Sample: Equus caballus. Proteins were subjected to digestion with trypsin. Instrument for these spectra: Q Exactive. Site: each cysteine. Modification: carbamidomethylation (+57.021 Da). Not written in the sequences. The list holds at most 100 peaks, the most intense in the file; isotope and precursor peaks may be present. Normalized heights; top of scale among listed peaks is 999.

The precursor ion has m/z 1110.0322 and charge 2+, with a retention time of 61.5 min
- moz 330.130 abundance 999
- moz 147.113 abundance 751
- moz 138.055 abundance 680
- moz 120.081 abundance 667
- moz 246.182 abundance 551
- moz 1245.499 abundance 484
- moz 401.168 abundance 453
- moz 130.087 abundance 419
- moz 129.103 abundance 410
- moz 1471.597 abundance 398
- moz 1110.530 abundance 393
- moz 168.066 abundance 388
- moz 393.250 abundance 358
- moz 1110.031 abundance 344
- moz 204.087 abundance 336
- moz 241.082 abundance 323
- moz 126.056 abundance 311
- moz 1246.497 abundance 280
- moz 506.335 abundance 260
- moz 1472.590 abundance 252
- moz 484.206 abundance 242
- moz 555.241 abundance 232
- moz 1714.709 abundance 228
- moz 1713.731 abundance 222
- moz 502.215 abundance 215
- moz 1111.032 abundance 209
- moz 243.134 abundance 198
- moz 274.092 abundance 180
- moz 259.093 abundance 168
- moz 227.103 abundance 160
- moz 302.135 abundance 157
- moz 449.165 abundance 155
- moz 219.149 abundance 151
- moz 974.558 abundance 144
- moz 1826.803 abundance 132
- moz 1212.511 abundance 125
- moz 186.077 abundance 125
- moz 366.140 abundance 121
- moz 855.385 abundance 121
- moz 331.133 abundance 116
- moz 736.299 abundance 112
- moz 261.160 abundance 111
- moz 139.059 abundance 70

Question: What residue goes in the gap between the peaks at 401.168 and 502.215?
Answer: Observed difference: 101.047. Matching residue: threonine (T). Residue mass: 101.048.

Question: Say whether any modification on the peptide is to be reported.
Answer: Yes. To report: acetylation on the N-terminus.

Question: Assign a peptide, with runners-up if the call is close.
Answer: (ac)-TDAATANGDDRDPEIELFVK
Probability correct: 0.99
Not ruled out: none

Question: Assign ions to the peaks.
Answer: 120.081 imm. F; 129.103 y1-18; 130.087 y1-17; 147.113 y1; 227.103 PE internal; 241.082 b2-18; 243.134 EI internal; 246.182 y2; 259.093 b2; 261.160 LF internal; 302.135 a3; 330.130 b3; 331.133 b3+i; 393.250 y3; 401.168 b4; 484.206 b5-18; 502.215 b5; 506.335 y4; 555.241 b6-18; 736.299 b14^2; 974.558 y8; 1110.031 prec^2; 1110.530 prec^2+i; 1111.032 prec^2+2i; 1245.499 b12; 1246.497 b12+i; 1471.597 b14; 1472.590 b14+i; 1713.731 b16; 1826.803 b17

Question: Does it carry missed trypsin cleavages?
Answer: 1 missed, following R11.